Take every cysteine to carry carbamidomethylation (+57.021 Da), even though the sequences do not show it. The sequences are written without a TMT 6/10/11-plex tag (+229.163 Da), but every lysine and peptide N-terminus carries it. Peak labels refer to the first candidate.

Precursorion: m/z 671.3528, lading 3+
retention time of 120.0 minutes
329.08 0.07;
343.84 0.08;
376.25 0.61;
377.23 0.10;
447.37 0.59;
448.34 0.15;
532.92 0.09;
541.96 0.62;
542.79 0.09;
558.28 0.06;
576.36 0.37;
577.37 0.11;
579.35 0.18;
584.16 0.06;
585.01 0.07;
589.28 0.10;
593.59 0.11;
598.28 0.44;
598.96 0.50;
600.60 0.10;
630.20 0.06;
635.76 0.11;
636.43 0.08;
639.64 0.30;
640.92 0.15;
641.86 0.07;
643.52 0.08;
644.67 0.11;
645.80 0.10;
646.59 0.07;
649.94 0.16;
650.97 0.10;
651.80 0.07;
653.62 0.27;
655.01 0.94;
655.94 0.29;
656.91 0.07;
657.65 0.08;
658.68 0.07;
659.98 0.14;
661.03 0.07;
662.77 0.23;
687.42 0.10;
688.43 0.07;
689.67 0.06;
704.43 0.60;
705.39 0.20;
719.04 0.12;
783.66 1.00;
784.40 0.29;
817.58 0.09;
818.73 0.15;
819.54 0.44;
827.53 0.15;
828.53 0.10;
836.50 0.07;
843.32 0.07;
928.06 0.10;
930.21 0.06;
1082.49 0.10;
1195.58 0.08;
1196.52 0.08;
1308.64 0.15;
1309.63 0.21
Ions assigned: b12++ (783.66), b10++ (655.01), b8++ (541.96), y1 (376.25), y4 (704.43), y2 (447.37), b9++ (598.28), y3 (576.36), y4 M+1 (705.39), y2 M+1 (448.34), b10 (1308.64), b11++ (719.04), y3 M+1 (577.37), y4-NH3 (687.42), b8 (1082.49), y1 M+1 (377.23), b9-H2O++ (589.28), y5 (817.58), b8-H2O++ (532.92), b9 (1195.58), a6 (836.50), y3-H2O (558.28)
Leading candidate: DVM[Oxidation]EGSAM[Oxidation]LIQEAK
Chance of being right: 0.99
Mods: oxidation on M3 and oxidation on M8; Monoisotopic mass: 2011.0372 Da; Bond coverage: 6 of 13; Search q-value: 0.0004; Protein: Talin-2 (Tln2, Q71LX4); Residues: 1160-1173; Observed mass: 2011.037 Da; Residues the ladder does not order: D1-M8

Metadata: The analysed material came from Mus musculus. Enzyme used for proteolysis: trypsin. The instrument in this experiment was Orbitrap Fusion Lumos; ions were fragmented by CID. Fragment m/z values are accurate only to about 0.5.